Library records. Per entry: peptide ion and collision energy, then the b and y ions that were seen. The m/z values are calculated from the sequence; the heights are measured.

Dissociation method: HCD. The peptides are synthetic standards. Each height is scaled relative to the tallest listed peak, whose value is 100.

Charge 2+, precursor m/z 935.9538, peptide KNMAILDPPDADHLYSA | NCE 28
243.145 4 b2
374.186 5 b3
445.223 8 b4
558.307 23 b5
590.293 7 y5
671.391 15 b6
705.320 3 y6
709.840 29 b13++
766.382 24 b14++
776.357 4 y7
786.418 85 b7
847.914 14 b15++
891.430 8 b16++
988.437 5 y9
1085.490 100 y10
1095.550 3 b10
1200.517 8 y11
1281.614 5 b12
1313.601 6 y12
1426.685 2 y13

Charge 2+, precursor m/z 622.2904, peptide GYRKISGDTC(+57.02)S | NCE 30
266.081 100 y2
367.128 32 y3
377.193 17 b3
439.230 31 b8++
489.754 58 b9++
505.288 18 b4
569.769 97 b10++
618.372 48 b5
705.404 18 b6
877.453 81 b8
978.500 51 b9

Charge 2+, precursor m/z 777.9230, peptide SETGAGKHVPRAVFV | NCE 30
217.082 10 b2
265.155 9 y2
375.151 5 b4
446.188 5 b5
462.774 8 y8++
503.210 6 b6
526.822 6 y9++
555.333 7 y10++
590.851 9 y11++
591.361 5 y5
596.315 13 b12++
619.362 14 y12++
631.305 6 b7
645.849 50 b13++
669.886 55 y13++
688.414 100 y6
719.383 35 b14++
768.363 8 b8
787.482 36 y7
867.432 51 b9
924.541 85 y8
1052.636 13 y9
1109.658 23 y10
1237.716 9 y12

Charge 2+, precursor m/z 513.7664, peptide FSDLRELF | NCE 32
166.086 48 y1
235.108 17 b2
279.170 3 y2
350.135 5 b3
374.685 3 b6++
564.314 12 y4
619.320 5 b5
677.398 76 y5
748.362 26 b6
792.425 87 y6
861.446 25 b7
879.457 100 y7